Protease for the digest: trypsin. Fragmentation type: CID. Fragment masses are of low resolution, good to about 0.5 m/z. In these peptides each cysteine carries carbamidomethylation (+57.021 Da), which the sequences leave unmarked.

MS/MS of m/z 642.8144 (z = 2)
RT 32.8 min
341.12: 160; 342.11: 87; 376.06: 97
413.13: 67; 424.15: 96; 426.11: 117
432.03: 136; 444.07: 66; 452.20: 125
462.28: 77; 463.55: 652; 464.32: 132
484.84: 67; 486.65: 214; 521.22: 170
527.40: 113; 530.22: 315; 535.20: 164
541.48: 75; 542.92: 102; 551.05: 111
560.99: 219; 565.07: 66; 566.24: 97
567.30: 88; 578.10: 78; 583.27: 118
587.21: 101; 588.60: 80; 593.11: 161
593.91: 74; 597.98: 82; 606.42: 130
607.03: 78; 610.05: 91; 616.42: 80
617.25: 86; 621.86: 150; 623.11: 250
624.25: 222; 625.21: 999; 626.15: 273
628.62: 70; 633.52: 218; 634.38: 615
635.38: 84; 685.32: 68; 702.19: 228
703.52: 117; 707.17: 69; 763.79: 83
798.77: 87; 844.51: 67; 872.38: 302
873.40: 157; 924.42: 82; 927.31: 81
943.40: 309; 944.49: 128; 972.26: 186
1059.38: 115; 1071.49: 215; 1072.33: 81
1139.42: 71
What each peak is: 413.13 -> b4; 424.15 -> y3; 452.20 -> b5-H2O; 566.24 -> b6-NH3; 583.27 -> b6; 587.21 -> y4; 685.32 -> y5-NH3; 702.19 -> y5; 844.51 -> b8-NH3; 872.38 -> y7; 873.40 -> y7 M+1; 943.40 -> y8; 944.49 -> y8 M+1; 1071.49 -> y9; 1072.33 -> y9 M+1
Rank 1: VNQAGIDYYNK, probability 0.99
Cleavages seen: 6 of 10